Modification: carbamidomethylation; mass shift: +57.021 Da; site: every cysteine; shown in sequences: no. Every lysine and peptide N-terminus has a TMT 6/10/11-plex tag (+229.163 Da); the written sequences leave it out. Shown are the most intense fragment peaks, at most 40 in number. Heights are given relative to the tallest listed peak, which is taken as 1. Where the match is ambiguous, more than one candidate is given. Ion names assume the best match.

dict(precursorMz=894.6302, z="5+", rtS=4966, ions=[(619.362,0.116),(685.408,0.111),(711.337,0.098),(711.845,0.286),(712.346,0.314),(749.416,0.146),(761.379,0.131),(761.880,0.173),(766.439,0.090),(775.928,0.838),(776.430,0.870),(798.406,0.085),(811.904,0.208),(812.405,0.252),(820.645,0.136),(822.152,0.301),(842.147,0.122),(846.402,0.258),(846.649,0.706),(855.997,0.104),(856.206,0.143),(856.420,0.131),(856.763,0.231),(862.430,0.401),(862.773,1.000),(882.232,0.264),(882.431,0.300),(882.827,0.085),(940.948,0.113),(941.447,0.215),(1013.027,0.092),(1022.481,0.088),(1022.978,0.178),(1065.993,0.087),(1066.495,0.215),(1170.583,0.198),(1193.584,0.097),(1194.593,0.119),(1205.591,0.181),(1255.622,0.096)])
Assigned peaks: b_9^2+ isotope = 776.430 | b_9^2+ = 775.928 | y_10^2+ isotope = 712.346 | y_10^2+ = 711.845 | y_12^2+ isotope = 812.405 | y_16^2+ isotope = 1066.495 | y_14^2+ isotope = 941.447 | y_12^2+ = 811.904 | y_15^2+ isotope = 1022.978 | y_11^2+ isotope = 761.880 | y_11^2+ = 761.379 | b_8 isotope = 1194.593 | y_3 = 619.362 | y_14^2+ = 940.948 | b_4 = 685.408 | b_8 = 1193.584 | y_15^2+ = 1022.481 | y_16^2+ = 1065.993
Interpretation: QDVLYETDKPQTM[Oxidation]DEASYEETVDEDAHHVNEK (90%)
Mods: oxidation on M13 | Share of listed intensity explained: 46% | Cleavages seen: 10 of 31 | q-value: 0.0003 | Source protein: High molecular weight rhoptry protein 3 (RhopH3, Q8I395) | Residues: 720-751 | Protein's organism: Plasmodium falciparum | Neutral mass: 4468.115 Da | Order not fixed by the main ion series: Q1-L4, Y5-D8, P10-A16, D23-V29, N30-K32

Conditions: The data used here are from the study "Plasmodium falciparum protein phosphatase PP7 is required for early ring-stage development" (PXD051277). The biological source of the sample is Plasmodium falciparum 3D7. Recorded for this sample: strain: 3D7 DiCre PP7-HA:loxP; material: schizonts (saponin-lysed parasite pellet); medium: RPMI 1640 with Albumax II in human erythrocytes; extract: SMOAC phosphopeptide enrichment, basic reversed-phase fractionation; tmt channels: vehicle (DMSO) vs rapamycin-induced PP7 disruption, 5 each; fraction: fraction 4. The digesting enzyme was trypsin. Tandem mass spectra were obtained on Orbitrap Eclipse by means of CID fragmentation.